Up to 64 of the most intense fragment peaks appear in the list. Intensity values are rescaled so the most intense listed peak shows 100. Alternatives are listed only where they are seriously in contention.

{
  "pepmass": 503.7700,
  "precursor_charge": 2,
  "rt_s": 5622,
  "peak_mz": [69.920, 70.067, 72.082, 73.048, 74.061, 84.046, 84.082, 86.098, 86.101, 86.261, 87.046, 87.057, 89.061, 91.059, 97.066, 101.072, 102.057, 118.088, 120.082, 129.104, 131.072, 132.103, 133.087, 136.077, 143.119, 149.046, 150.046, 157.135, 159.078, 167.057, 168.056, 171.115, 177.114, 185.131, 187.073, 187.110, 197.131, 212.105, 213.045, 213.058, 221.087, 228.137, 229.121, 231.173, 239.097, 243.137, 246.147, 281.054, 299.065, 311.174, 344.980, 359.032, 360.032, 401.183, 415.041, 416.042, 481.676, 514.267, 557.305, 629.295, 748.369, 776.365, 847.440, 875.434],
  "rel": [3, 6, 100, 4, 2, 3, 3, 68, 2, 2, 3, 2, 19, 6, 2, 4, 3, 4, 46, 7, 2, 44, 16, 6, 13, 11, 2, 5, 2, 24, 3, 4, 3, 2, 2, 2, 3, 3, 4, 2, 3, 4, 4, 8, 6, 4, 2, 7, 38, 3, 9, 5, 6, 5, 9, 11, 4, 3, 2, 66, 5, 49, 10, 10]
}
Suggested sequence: REDLDFVL
Confidence: 99%
PTMs: none
Formula: C45H71N11O15
Theoretical neutral mass: 1005.5131 Da
Cleavages seen: 5 of 7
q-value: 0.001
Species: Homo sapiens
Measured neutral mass: 1005.525 Da
Order not fixed by the main ion series: R1-D3
Peak assignments: y1 = 132.103, y2 = 231.173, b3 = 401.183, b4 = 514.267, b5 = 629.295, b6 = 776.365, b7 = 875.434, a6 = 748.369, a7 = 847.440, internal-DL = 229.121, imm. V = 72.082, imm. E-H2O = 84.046, imm. L/I = 86.098, imm. E = 102.057, imm. F = 120.082

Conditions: The sample was obtained from Homo sapiens. HLA-I complexes immunoprecipitated with cross-linked W6/32 antibody from 10^8 cells, C18 desalting, iRT spike-in; Easy-nLC 1200 with 450 mm C18 column, 120 min gradient, Q Exactive HF-X, DDA Top20 and DIA. Recorded for this sample: strain: HAP1; material: cultured cells; extract: HLA class I immunopeptides (W6/32 immunoprecipitation). The experiment did not involve protease digestion of the sample. The data were collected using HCD fragmentation.